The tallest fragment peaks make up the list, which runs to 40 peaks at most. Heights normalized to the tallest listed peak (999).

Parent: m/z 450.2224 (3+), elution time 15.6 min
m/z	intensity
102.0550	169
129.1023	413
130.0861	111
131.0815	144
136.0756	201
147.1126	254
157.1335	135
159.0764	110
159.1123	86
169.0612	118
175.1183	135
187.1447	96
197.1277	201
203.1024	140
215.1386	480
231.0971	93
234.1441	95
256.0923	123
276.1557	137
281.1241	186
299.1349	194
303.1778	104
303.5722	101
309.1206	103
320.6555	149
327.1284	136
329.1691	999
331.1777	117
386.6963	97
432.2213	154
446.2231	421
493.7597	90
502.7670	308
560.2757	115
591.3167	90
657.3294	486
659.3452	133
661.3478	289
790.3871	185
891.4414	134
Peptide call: EGSALTEGAKEEK, probability 99%
Mods: none
Mass error: -4.8 ppm
Intensity explained: 43%
Bonds covered: 7 of 12
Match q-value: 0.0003
From protein: Protein 4.1 (EPB41L3, E1B7S3)
Location: 901-913
Organism: Bos taurus
Observed mass: 1347.645 Da
Assigned peaks: a1 at 102.0550; y1-H2O at 129.1023; y1-NH3 at 130.0861; y1 at 147.1126; a2 at 159.0764; b2-H2O at 169.0612; y3++ at 203.1024; b3-H2O at 256.0923; y2 at 276.1557; b4-H2O at 327.1284; y6++ at 331.1777; y7-H2O++ at 386.6963; y8++ at 446.2231; y9-H2O++ at 493.7597; y9++ at 502.7670; y6 at 661.3478; y7 at 790.3871; y8 at 891.4414

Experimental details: The sample was prepared from Bos taurus. Sample conditions: strain: German Holstein; material: kidney cortex and medulla; medium: total mixed ration, 15% crude protein. Cleaved with trypsin. Source instrument: Q Exactive HF.